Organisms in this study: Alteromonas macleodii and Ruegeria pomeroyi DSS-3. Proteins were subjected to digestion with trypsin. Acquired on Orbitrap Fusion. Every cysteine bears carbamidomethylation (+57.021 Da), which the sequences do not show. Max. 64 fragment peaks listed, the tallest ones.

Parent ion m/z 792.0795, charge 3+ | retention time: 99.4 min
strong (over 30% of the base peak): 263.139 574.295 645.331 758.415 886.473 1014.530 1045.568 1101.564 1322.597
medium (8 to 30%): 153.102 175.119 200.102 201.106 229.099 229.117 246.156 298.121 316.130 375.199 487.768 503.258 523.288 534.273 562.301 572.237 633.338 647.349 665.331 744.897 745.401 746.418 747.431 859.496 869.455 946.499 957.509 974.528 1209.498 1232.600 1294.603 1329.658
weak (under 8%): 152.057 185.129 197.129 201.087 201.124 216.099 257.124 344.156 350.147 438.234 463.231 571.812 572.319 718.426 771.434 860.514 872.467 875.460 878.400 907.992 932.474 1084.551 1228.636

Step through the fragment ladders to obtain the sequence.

For the precursor at m/z 792.0795 in charge state 3+, the neutral mass is 2373.217 Da.

The y series is read from the C-terminus and starts from water plus a proton (19.018):
y1 175.119: +156.101 = R
y2 246.156: +71.037 = A
y3 375.199: +129.043 = E
y4 503.258: +128.059 = Q
y5 574.295: +71.037 = A
y6 645.331: +71.036 = A
y7 758.415: +113.084 = L/I
y8 886.473: +128.058 = Q
y9 957.509: +71.036 = A
y10 1014.530: +57.021 = G
y11 1101.564: +87.034 = S
y12 1232.600: +131.036 = M
y13 1329.658: +97.058 = P
How far from the last y ion to MH+? 1044.57 = an open gap

From the N-terminus, the b series, with one proton (1.007) as its origin:
b2 197.129: +196.122 = possibly P + V
b ion 562.301: +365.172 = an open gap
b ion 633.338: +71.037 = A
b ion 746.418: +113.080 = L/I
b ion 859.496: +113.078 = L/I
b ion 974.528: +115.032 = D
b ion 1045.568: +71.040 = A

Sequence with mass gaps: <196.122><365.172>ALLDAPMSGAQLAAQEAR. Leu and Ile weigh the same, so both are written L.

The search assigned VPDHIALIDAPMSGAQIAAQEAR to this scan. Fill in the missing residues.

196.122: VP, 196.121 by calculation
365.172: DHI, 365.170 by calculation
Total: 2373.211 Da calculated, 2373.217 Da from the precursor.

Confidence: near certain
Assigned peaks: y1 = 175.119, int(IA) = 185.129, b2 = 197.129, int(AQ) = 200.102, int(EA) = 201.087, int(PM-CO) = 201.106, int(ID-CO) = 201.124, int(SGA) = 216.099, int(PM) = 229.099, int(ID) = 229.117, y2 = 246.156, int(GAQ) = 257.124, int(PMS-H2O) = 298.121, int(PMS) = 316.130, int(SGAQ) = 344.156, int(PDH) = 350.147, y3 = 375.199, int(PDHI) = 463.231, b9++ = 487.768, y4 = 503.258, b10++ = 523.288, b5 = 562.301, b11++ = 571.812, b11++ 13C = 572.319, y5 = 574.295, b6 = 633.338, y6 = 645.331, int(PDHIAL) = 647.349, y13++ = 665.331, a7 = 718.426, b7 = 746.418, y7 = 758.415, b8 = 859.496, y8-NH3 = 869.455, y8 = 886.473, y9 = 957.509, b9 = 974.528, y10 = 1014.530, b10 = 1045.568, y11 = 1101.564, y12 = 1232.600, y13 = 1329.658